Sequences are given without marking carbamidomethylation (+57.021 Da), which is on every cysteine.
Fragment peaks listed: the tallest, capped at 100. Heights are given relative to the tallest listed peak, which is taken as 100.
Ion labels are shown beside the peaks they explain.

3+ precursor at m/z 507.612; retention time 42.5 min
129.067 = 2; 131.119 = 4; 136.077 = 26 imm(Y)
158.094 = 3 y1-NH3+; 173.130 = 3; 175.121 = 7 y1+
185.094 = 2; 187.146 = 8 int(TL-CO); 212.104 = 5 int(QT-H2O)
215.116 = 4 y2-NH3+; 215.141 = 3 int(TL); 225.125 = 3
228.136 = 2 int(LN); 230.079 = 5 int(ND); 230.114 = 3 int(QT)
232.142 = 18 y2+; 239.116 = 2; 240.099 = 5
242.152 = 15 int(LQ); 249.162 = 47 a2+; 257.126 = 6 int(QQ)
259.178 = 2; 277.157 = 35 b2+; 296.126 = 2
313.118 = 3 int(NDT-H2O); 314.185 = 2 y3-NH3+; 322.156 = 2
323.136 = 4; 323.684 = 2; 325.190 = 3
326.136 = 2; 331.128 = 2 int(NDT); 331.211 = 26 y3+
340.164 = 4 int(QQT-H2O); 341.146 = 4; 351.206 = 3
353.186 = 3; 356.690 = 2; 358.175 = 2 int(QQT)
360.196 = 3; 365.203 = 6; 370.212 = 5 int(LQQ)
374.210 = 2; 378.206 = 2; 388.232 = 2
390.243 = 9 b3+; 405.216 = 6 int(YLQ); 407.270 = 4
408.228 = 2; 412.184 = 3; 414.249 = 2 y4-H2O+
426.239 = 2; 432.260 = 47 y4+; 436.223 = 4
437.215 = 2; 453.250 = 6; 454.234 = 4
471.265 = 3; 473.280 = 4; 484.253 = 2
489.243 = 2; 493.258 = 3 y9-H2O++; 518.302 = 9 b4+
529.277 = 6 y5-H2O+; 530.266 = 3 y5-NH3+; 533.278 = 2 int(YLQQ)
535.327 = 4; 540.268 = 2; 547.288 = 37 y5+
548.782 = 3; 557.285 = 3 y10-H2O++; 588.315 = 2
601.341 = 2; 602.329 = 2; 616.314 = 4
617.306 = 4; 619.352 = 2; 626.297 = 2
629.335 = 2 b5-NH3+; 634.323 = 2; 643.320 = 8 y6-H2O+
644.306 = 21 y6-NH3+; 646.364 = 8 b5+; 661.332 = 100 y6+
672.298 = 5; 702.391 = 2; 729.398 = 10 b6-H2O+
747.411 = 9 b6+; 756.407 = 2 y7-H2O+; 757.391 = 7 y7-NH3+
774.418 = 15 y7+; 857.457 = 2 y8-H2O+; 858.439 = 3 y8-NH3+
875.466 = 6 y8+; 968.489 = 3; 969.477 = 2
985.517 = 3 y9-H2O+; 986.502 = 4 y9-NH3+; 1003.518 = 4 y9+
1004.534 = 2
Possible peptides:
1) LYLQQTLNDTVGR, confident, 99%
Calculated mass: 1519.7995 Da
Explained intensity: 80%
Bond coverage: 11 of 12
Source protein: Hypoxia-inducible factor 1-alpha inhibitor (HIF1AN, Q9NWT6)
Species: Homo sapiens
Observed mass: 1519.814 Da

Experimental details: Sample from Homo sapiens. Proteolytic enzyme: trypsin. The peptide ions were fragmented by HCD.